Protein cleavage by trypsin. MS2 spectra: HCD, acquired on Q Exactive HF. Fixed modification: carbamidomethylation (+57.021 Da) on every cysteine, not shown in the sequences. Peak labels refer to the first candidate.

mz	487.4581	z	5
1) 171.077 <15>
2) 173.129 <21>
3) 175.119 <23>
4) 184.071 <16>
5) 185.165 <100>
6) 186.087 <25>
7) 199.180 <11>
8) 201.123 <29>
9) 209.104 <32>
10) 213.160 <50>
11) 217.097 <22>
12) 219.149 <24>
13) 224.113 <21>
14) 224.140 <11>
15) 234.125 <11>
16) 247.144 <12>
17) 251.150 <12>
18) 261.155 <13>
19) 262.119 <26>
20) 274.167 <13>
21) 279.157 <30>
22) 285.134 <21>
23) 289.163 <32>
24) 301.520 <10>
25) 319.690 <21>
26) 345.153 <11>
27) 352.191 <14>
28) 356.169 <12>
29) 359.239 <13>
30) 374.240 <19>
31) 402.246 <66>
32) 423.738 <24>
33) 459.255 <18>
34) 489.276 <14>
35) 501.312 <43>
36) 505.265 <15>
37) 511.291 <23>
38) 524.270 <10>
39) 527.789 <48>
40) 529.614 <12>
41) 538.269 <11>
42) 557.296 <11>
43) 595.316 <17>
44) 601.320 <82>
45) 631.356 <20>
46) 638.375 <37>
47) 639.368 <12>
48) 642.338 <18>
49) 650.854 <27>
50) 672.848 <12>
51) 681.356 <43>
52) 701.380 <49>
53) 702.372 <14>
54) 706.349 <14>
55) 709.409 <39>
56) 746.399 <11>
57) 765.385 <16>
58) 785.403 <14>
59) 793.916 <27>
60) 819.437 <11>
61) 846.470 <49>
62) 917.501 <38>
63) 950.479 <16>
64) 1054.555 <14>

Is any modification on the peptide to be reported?
No.

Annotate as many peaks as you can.
int TV-CO = 173.129, y1 = 175.119, a2 = 185.165, int GQ = 186.087, int TV = 201.123, int HA = 209.104, b2 = 213.160, int VF-CO = 219.149, int FN-CO = 234.125, int VF = 247.144, int FN = 262.119, int FH = 285.134, y3 = 289.163, y6^2+ = 319.690, y10^3+ = 352.191, int FHA = 356.169, y4 = 402.246, y8^2+ = 423.738, y9^2+ = 459.255, y5 = 501.312, y10^2+ = 527.789, y15^3+ = 529.614, y11^2+ = 601.320, y6 = 638.375, y12-NH3^2+ = 642.338, y12^2+ = 650.854, y13^2+ = 701.380, y7 = 709.409, b16-H2O^2+ = 785.403, y15^2+ = 793.916, y8 = 846.470, y9 = 917.501, y10 = 1054.555

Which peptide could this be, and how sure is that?
IVFNTGSGAGQTVFHAHAHVLGGR (0.99)

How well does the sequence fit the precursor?
The calculated m/z comes out at 487.4565, for an error of +3.3 ppm.

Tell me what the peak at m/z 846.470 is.
mz=846.470; ion=y8; description=the last 8 residues (HAHVLGGR), charge 1+